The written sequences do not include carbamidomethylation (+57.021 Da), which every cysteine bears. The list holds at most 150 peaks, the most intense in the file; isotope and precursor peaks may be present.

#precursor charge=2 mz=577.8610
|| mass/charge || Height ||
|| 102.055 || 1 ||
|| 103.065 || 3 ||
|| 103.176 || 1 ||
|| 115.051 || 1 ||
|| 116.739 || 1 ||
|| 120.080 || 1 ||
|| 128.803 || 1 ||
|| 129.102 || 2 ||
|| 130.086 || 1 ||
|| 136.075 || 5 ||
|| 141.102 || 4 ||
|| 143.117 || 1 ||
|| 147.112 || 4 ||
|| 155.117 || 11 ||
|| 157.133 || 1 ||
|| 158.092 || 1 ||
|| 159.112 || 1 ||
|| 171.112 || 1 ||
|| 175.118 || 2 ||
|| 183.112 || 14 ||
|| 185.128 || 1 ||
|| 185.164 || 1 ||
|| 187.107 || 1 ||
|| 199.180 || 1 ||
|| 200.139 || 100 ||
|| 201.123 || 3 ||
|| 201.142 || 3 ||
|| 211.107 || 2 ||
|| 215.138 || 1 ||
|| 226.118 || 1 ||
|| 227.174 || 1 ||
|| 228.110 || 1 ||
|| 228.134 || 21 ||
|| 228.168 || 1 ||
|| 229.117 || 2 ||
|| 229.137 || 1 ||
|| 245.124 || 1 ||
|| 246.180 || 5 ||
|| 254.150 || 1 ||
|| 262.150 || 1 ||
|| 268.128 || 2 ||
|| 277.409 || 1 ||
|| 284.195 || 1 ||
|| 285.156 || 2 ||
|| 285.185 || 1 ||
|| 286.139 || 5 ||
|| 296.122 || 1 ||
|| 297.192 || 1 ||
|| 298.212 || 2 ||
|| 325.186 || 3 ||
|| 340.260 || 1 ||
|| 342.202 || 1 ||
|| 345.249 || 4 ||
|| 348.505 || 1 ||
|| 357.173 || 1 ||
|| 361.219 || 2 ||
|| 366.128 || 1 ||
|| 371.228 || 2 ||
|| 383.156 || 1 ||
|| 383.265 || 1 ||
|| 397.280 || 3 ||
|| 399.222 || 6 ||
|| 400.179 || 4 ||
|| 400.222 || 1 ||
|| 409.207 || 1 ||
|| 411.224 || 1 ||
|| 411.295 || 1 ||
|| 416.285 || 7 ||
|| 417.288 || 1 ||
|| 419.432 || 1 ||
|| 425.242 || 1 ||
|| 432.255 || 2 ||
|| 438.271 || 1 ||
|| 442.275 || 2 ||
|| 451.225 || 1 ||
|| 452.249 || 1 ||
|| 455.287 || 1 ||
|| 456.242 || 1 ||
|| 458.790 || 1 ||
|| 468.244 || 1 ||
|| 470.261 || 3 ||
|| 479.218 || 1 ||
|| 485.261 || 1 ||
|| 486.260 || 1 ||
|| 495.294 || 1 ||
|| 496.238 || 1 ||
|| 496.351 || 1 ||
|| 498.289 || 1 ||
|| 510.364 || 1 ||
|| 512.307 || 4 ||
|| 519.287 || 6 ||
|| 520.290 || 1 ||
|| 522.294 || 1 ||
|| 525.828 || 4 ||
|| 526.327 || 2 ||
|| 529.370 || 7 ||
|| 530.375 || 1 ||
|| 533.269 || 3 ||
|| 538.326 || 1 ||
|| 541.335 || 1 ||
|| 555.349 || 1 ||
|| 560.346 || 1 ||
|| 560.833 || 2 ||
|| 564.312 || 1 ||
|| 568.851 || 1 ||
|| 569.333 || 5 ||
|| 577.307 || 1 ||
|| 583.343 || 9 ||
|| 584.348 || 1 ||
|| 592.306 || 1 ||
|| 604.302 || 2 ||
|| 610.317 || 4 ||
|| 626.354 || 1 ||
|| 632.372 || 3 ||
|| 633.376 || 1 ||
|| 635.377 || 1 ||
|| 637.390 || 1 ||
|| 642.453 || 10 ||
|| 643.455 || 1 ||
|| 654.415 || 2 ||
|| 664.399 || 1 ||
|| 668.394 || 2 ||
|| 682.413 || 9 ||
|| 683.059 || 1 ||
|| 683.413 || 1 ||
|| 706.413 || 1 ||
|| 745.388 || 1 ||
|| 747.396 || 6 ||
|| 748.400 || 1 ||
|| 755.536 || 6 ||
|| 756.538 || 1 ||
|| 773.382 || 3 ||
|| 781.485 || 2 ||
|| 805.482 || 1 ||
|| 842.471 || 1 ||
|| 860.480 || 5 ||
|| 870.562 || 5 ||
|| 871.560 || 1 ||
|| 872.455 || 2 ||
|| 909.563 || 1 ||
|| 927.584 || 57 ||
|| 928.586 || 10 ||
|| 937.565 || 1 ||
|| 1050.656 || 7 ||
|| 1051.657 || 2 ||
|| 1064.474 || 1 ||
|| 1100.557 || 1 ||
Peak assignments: y1 147.11; y2 246.18; y3 345.25; y4 416.29; y5 529.37; y6 642.45; y7 755.54; y8 870.56; y9 927.58; b2 228.13; b3 285.16; b4 400.18; b6 626.35; y1-H2O 129.10; y1-NH3 130.09; y2-H2O 228.17; y9-H2O++ 455.29; b2-NH3 211.11; b3-NH3 268.13; b4-NH3 383.16; b5-NH3 496.24; a2 200.14; parent-H2O++ 568.85; internal-IG-CO 143.12; internal-IA-CO 157.13; internal-IG 171.11; internal-IA 185.13; internal-II-CO 199.18; internal-DI-CO 201.12; internal-II 227.17; internal-DI 229.12; internal-IAV 284.20; internal-IGD 286.14; internal-IIA 298.21; internal-III 340.26; internal-DII 342.20; internal-IAVV 383.27; internal-IIAV 397.28; internal-IGDI 399.22; internal-IIIA 411.30; a2 isotope 201.14; b2 isotope 229.14; internal-IGDI isotope 400.22; y4 isotope 417.29; y5 isotope 530.38; y6 isotope 643.46; y7 isotope 756.54; y8 isotope 871.56; y9 isotope 928.59
Peptide: NIGDIIIAVVK (firm)
Calculated mass: 1153.7071 Da
Explained intensity: 61%
Backbone bonds with an ion: 9 of 10
Protein: Large ribosomal subunit protein uL14c (rpl14, P06381)
Residues: 34-44

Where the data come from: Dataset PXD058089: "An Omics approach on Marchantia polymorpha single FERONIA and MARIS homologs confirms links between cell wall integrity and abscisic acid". Sample: Marchantia polymorpha. Sample conditions: run type: fraction series; material: thallus with rhizoids; pooled conditions: Tak-1, Tak-2, Mpfer-1, Mpmri-1; extract: strong cation exchange fractionation; fraction: SCX fraction 8. Cleaved with trypsin. Fragmentation by HCD; spectra measured on Q Exactive Plus.